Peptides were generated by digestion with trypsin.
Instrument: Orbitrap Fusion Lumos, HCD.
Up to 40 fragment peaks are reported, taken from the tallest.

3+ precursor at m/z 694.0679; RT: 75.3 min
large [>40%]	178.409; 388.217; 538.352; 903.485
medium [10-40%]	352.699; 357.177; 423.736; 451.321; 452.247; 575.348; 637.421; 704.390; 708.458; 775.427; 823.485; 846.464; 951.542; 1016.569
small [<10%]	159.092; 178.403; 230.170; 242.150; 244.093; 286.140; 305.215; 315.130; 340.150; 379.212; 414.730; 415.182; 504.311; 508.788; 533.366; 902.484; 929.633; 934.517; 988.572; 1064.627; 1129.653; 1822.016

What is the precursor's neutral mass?
2079.182 Da = 3 × (m/z − 1.00728).

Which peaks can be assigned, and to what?
242.150 = LQ internal, 244.093 = QD internal, 286.140 = DAV internal, 305.215 = tag ion, 315.130 = QDA internal, 357.177 = LQD internal, 451.321 = y1, 504.311 = b3, 538.352 = y2, 575.348 = b4, 637.421 = y3, 704.390 = b5, 708.458 = y4, 775.427 = b6, 823.485 = y5, 846.464 = b7, 903.485 = b8, 934.517 = y6-NH3, 951.542 = y6, 988.572 = a9, 1016.569 = b9, 1064.627 = y7, 1129.653 = b10

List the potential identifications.
* (tmtpro)-GAAAEAAGILQDAVSK(tmtpro) | 0.99

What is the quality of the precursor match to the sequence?
Compared with the calculated m/z (694.0680), the error amounts to -0.1 ppm.

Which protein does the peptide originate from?
Huntingtin-interacting protein 1-related protein (HIP1R, O75146), residues 626 to 641.

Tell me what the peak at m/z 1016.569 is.
Ion: b9. m/z: 1016.569. Corresponds to the first 9 residues (GAAAEAAGI), charge 1+.